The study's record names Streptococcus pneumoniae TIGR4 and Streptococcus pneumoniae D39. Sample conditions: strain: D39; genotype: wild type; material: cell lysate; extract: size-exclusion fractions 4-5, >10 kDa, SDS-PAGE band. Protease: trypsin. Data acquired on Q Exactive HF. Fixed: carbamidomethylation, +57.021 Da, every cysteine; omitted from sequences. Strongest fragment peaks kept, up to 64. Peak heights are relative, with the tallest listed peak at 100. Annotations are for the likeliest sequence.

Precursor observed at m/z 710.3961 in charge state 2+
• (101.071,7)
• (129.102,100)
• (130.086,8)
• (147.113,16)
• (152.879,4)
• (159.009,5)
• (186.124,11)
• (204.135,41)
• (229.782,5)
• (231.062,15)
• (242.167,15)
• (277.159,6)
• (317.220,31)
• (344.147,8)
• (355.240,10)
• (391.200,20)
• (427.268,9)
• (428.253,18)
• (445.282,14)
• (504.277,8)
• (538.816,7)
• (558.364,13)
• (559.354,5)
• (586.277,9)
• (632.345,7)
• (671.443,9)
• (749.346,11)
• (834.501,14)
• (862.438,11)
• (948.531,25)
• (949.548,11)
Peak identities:
  147.11 y(1)
  204.14 y(2)
  317.22 y(3)
  445.28 y(4)
  558.36 y(5)
  671.44 y(6)
  834.50 y(7)
  538.82 y(9)(2+)
  231.06 b(2)
  344.15 b(3)
  586.28 b(5)
  749.35 b(6)
  862.44 b(7)
  129.10 y(1)-H2O
  130.09 y(1)-NH3
  186.12 y(2)-H2O
  427.27 y(4)-H2O
  428.25 y(4)-NH3
  391.20 NYL internal
  101.07 immonium Q
Interpretation: DDLKNYLIQLGK
Confidence: 99%
Modifications: none
Share of listed intensity explained: 79%
From protein: UTP--glucose-1-phosphate uridylyltransferase (cap4C, P58313)
Residues: 282-293
Observed mass: 1418.778 Da